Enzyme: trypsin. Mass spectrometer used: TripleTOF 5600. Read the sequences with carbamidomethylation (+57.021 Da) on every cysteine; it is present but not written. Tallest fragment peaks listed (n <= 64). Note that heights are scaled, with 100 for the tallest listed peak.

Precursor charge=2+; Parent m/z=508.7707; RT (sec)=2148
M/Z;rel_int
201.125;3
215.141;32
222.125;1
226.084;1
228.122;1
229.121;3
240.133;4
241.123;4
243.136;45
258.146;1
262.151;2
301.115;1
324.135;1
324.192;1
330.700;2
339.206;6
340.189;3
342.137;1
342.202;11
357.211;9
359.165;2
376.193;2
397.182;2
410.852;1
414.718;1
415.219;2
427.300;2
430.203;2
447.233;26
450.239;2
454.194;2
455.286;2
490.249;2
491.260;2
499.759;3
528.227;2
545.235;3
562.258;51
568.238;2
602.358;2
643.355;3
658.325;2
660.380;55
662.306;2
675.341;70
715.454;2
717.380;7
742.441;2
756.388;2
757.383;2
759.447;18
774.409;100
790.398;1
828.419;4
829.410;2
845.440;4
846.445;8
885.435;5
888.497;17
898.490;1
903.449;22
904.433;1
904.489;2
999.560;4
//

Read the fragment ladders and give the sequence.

Precursor m/z 508.7707, charge 2+, neutral mass 1015.527 Da.

y-ion series, C-terminus onward, starting at 19.018 (water plus a proton):
y2 262.151: +243.133 = maybe D + K, or R + S; order not shown
y3 376.193: +114.042 = N
y4 447.233: +71.040 = A
y5 562.258: +115.025 = D
y6 675.341: +113.083 = L/I
y7 774.409: +99.068 = V
y8 903.449: +129.040 = E
Gap between the last y ion and the whole peptide (MH+): 113.09 = L/I

b series, N-terminal end first, starting from the mass of a proton (1.007):
b2 243.136: +242.129 = maybe E + L/I, or K + N; order not shown
b3 342.202: +99.066 = V
b4 455.286: +113.084 = L/I

Sequence with mass gaps: LEVLDAN(243.133 Da). Read L as L or I.

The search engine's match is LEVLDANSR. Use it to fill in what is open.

The gap of 243.133 is SR, calculated 243.133.
Total: 1015.530 Da calculated, 1015.527 Da from the precursor.

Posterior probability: 0.99
Peak assignments: a2 at 215.141; b2 at 243.136; y2 at 262.151; int DAN at 301.115; b3-H2O at 324.192; b3 at 342.202; y3-NH3 at 359.165; y3 at 376.193; y4-NH3 at 430.203; y4 at 447.233; b4 at 455.286; y5-NH3 at 545.235; y5 at 562.258; y6 at 675.341; y7-NH3 at 757.383; y7 at 774.409; y8-H2O at 885.435; y8 at 903.449